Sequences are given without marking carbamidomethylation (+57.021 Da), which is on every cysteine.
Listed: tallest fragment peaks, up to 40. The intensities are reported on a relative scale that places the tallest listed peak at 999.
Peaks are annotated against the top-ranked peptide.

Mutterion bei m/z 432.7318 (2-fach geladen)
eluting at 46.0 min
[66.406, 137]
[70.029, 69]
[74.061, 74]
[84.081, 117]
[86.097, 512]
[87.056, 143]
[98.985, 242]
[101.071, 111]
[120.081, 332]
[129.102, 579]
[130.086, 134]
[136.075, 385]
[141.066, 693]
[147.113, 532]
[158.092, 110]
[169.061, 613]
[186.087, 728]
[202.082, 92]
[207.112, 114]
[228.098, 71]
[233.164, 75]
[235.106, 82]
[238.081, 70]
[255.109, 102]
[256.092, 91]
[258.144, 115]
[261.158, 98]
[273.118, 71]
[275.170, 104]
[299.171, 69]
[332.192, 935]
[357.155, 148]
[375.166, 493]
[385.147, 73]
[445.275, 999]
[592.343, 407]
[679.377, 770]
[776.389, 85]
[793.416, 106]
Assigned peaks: y1 147.113, y2 275.170, y3 332.192, y4 445.275, y5 592.343, y6 679.377, y7 793.416, b2 186.087, b3 273.118, y1-H2O 129.102, y1-NH3 130.086, y2-NH3 258.144, y7-NH3 776.389, b2-NH3 169.061, b3-H2O 255.109, b3-NH3 256.092, a2 158.092, internal NS 202.082, internal SF-CO 207.112, internal FL-CO 233.164, internal SF 235.106, internal FL 261.158, internal LGQ 299.171, imm K-NH3 84.081, imm L/I 86.097, imm N 87.056, imm Q 101.071, imm F 120.081
Interpretation: ANSFLGQK (99%)
Bonds covered: 7 of 7
Order not fixed by the main ion series: none

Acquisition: Proteins were digested with trypsin. Measured on Q Exactive Plus.